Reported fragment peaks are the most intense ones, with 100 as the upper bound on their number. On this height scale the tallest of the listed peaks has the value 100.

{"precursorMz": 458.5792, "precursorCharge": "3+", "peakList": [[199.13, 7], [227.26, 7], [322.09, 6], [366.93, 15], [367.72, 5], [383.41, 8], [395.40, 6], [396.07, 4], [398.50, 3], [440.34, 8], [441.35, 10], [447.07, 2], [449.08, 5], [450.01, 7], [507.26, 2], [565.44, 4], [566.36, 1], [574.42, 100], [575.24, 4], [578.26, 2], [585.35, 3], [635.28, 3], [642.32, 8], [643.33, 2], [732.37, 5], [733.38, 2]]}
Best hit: LLPNFGPGAM(+15.99)NVK
How sure: high
Modified residues: oxidation on M10
Formula: C62H100N16O17S
Theoretical neutral mass: 1372.7173 Da
Share of listed intensity explained: 71%
Bond coverage: 6 of 12
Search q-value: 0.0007
Precursor neutral mass: 1372.716 Da
Peptide ends: one end was not made by the enzyme
Annotation:
574.42 → y11 2+
366.93 → y7 2+
642.32 → b6
227.26 → b2
199.13 → a2
395.40 → y8 2+
732.37 → y7
585.35 → b5
635.28 → y6
733.38 → y7 M+1
578.26 → y5
643.33 → b6 M+1
507.26 → y4

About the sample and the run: Sample: Synechocystis sp. PCC 6803. The proteins had been digested by trypsin. Instrument = LTQ Orbitrap Velos. Fragment tolerance: 0.5 m/z.